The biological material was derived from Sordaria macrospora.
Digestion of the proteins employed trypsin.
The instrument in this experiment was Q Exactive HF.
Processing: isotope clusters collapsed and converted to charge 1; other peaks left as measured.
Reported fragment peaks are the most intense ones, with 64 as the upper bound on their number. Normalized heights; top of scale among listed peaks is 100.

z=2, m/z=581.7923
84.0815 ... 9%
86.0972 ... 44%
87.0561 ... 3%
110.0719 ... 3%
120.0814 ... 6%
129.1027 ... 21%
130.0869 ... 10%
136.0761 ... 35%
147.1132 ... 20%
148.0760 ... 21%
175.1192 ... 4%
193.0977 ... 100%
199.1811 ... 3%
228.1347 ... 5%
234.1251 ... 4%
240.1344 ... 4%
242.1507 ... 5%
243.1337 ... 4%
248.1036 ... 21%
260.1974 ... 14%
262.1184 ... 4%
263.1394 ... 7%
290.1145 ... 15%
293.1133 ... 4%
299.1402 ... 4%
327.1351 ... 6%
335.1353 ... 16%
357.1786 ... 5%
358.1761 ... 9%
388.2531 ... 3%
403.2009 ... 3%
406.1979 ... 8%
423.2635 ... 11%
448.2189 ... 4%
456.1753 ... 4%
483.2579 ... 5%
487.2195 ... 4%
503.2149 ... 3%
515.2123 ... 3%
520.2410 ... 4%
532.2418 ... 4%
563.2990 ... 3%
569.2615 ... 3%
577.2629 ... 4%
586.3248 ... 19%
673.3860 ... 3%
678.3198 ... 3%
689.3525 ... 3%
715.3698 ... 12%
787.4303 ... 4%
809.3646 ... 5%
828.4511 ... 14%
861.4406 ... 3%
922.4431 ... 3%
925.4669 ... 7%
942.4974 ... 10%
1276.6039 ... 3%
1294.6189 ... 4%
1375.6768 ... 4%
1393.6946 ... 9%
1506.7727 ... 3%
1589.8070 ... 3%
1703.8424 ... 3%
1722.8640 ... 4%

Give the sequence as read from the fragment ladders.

Converting the precursor at m/z 581.7923 (2+) to neutral mass gives 1161.570 Da.

y ions in order from the C-terminus, measured from water plus a proton (19.018):
y1 147.1132: +128.0954 = K
y2 260.1974: +113.0842 = L/I
y3 423.2635: +163.0661 = Y
y4 586.3248: +163.0613 = Y
y5 715.3698: +129.0450 = E
y6 828.4511: +113.0813 = L/I
y7 942.4974: +114.0463 = N
Subtracting the last y ion from MH+: 220.08 = Y with the terminal +57.02

b series, reading in from the N-terminus, initial value a proton (1.007):
b? 335.1353: +334.1280 = an unresolved gap
b? 448.2189: +113.0836 = L/I
b? 577.2629: +129.0440 = E

Answer: the peptide is [Carbamidomethyl]-YNLEYYLK, with calculated mass 1161.571 Da. The steps do not tell L from I, so the letters chosen there are not shown by the ladders.

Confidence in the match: 90%
What each peak is: 147.1132 = y1; 260.1974 = y2; 423.2635 = y3; 586.3248 = y4; 715.3698 = y5; 828.4511 = y6; 942.4974 = y7; 335.1353 = b2; 448.2189 = b3; 577.2629 = b4; 129.1027 = y1-18; 130.0869 = y1-17; 925.4669 = y7-17; 193.0977 = a1; 228.1347 = NL internal; 243.1337 = LE internal; 293.1133 = EY internal; 299.1402 = YY-28 internal; 327.1351 = YY internal; 357.1786 = NLE internal; 406.1979 = LEY internal; 456.1753 = EYY internal; 520.2410 = NLEY internal; 569.2615 = LEYY internal; 84.0815 = imm(K-17); 86.0972 = imm(L/I); 87.0561 = imm(N); 136.0761 = imm(Y)